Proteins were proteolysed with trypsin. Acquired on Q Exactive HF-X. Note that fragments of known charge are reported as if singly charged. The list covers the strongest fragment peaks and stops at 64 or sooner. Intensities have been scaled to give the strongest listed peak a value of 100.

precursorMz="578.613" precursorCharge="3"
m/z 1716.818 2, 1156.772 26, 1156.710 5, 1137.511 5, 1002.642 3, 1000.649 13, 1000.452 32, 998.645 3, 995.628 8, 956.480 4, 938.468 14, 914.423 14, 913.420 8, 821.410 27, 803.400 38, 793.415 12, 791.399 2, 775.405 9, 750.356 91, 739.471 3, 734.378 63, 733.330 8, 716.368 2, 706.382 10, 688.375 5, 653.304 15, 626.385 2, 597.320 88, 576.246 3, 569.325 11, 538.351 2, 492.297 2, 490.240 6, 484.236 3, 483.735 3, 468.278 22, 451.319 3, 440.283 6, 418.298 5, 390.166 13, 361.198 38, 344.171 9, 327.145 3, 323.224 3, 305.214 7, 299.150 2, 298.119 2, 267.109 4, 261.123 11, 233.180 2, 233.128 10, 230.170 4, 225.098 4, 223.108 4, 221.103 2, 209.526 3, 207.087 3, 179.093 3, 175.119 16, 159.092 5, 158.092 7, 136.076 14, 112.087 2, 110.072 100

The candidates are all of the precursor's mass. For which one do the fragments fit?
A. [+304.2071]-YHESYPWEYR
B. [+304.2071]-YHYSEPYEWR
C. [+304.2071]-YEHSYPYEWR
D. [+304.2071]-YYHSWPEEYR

Candidate C. Matched fragment ions of the b and y series: 8 for A, 6 for B, 12 for C and 2 for D.

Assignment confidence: near certain, 99%
Annotation:
Imm-H	110.07
Imm-R-NH3	112.09
Imm-Y	136.08
y1-NH3	158.09
Imm-W	159.09
y1	175.12
internal-HS-H2O	207.09
internal-HS	225.10
internal-YP-CO	233.13
internal-YP	261.12
internal-EH	267.11
intact tag	305.21
y2-NH3	344.17
y2	361.20
internal-PYE	390.17
a1	440.28
b1	468.28
b5-H2O++	483.74
b5-H2O++ M+1	484.24
y3	490.24
a2	569.33
internal-PYEW	576.25
b2	597.32
y4	653.30
a3	706.38
b3-H2O	716.37
y5-NH3	733.33
b3	734.38
y5	750.36
a4	793.42
b4-H2O	803.40
b4	821.41
y6	913.42
y7	1000.45
y8	1137.51